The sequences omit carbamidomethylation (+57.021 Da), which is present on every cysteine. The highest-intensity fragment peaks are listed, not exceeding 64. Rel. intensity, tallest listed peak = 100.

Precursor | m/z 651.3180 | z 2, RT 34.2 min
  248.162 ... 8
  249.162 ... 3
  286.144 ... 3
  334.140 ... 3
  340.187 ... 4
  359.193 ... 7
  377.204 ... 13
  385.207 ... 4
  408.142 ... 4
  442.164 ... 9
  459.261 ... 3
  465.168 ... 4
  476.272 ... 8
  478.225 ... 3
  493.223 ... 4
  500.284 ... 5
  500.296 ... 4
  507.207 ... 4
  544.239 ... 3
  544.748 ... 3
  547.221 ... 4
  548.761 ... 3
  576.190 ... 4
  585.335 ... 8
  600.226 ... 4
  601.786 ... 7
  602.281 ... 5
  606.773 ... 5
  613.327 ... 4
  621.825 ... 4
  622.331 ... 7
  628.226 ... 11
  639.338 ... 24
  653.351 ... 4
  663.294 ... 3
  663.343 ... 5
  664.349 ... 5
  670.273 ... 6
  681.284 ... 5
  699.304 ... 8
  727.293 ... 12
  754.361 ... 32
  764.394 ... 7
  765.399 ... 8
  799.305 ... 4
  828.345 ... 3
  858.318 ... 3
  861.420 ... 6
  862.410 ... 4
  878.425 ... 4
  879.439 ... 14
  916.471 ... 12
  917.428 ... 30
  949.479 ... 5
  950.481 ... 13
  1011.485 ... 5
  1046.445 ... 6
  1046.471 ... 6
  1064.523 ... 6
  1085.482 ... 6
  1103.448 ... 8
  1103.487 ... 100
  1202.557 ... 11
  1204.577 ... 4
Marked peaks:
248.162,y2
377.204,y3
476.272,y4
639.338,y5
754.361,y6
917.428,y7
1046.471,y8
1103.487,y9
1202.557,y10
601.786,y10^2
385.207,b4
663.294,b6
359.193,y3-H2O
1085.482,y9-H2O
408.142,int. EYD
442.164,int. YDY
507.207,int. DYVE
Rank 1: VVGEYDYVETK (prob. 99%)
PTMs: none
Formula: C59H88N12O21
Theoretical neutral mass: 1300.6187 Da
Mass error: +2.1 ppm
Explained intensity: 52%
Bond coverage: 9 of 10
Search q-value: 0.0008
Measured neutral mass: 1300.621 Da
Cleavage: one end was not made by the enzyme

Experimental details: The specimen is from Adineta vaga. Sample details: material: whole animal soluble protein extract. Digestion protease: trypsin. Measurements were performed with timsTOF Pro as the instrument.